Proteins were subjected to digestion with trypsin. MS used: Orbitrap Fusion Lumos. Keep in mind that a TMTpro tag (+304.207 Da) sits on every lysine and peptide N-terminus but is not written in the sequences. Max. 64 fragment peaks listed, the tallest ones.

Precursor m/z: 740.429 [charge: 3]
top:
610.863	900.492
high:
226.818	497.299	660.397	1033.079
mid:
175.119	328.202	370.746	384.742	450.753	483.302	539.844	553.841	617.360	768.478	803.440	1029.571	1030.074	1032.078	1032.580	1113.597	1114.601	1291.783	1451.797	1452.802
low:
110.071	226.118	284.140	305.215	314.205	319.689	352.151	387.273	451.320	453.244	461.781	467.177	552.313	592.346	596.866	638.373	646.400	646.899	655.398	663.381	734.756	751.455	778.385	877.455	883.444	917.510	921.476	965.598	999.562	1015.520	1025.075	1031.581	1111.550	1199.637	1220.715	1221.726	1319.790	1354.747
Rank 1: RGHIPGALNVPWTELVR
Confidence: 99%
PTMs: only the fixed ones
Cleavages seen: 12 of 16
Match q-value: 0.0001
Order not shown by the fragments: R1-H3, T13-E14, L15-V16
Peak annotations:
110.071 → imm. H
175.119 → y1
226.118 → int. PGA
284.140 → int. PW
305.215 → whole tag
319.689 → b3-17(2+)
328.202 → b3(2+)
384.742 → b4(2+)
387.273 → y3
450.753 → y7(2+)
453.244 → int. PGALN
461.781 → b6(2+)
497.299 → b7(2+)
552.313 → int. PGALNV
553.841 → b8(2+)
610.863 → b9(2+)
617.360 → y5
638.373 → b3-17
655.398 → b3
660.397 → b10(2+)
734.756 → parent-17(3+)
751.455 → b4-17
768.478 → b4
803.440 → y6
900.492 → y7
999.562 → y8
1113.597 → y9
1114.601 → y9 isotope
1220.715 → b9
1221.726 → b9 isotope
1291.783 → a10
1319.790 → b10
1354.747 → y12
1451.797 → y13
1452.802 → y13 isotope
Probably mixed in: VGMAGSNVALHVNNLFDR, charge 3, m/z 740.06; its peaks: b3 592.346, b4 663.381, y6 778.385, y7 877.455, b7 921.476